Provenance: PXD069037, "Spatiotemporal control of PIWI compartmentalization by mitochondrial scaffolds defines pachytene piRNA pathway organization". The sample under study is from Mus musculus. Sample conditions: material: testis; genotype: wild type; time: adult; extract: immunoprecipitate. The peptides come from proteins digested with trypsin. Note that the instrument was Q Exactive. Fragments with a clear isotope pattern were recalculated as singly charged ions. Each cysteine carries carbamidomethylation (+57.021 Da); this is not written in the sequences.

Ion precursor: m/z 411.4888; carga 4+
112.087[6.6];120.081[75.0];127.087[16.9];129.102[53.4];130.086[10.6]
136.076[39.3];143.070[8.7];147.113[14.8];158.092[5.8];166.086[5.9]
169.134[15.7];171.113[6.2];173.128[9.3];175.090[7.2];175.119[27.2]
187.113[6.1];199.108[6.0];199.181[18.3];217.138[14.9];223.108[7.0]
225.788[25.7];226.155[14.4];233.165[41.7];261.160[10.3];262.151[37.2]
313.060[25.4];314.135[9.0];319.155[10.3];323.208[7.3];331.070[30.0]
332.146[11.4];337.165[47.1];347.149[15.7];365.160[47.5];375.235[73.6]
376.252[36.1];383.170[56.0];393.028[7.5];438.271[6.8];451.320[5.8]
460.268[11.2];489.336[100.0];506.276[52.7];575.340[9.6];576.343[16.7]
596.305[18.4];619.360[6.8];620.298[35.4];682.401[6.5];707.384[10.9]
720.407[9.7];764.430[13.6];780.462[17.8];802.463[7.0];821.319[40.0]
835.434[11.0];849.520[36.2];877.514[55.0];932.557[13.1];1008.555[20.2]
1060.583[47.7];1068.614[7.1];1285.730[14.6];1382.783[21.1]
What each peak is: 175.119 (y1 +R) | 262.151 (y2 +S) | 375.235 (y3 +I) | 506.276 (y4 +M) | 619.360 (y5 +L) | 720.407 (y6 +T) | 835.434 (y7 +D) | 1060.583 (y9 +PK) | 1285.730 (y11 +PK) | 1382.783 (y12 +P) | 261.160 (b2 +IF) | 158.092 (y1-NH3) | 682.401 (b12-H2O²⁺) | 233.165 (a2) | 323.208 (int(PPK)) | 112.087 (Imm-R-NH3) | 120.081 (Imm-F)
Candidate: IFPPKPKDTLMISR
Conf.: 80%
Close rivals: LFPPKPKDTLMISR [20%]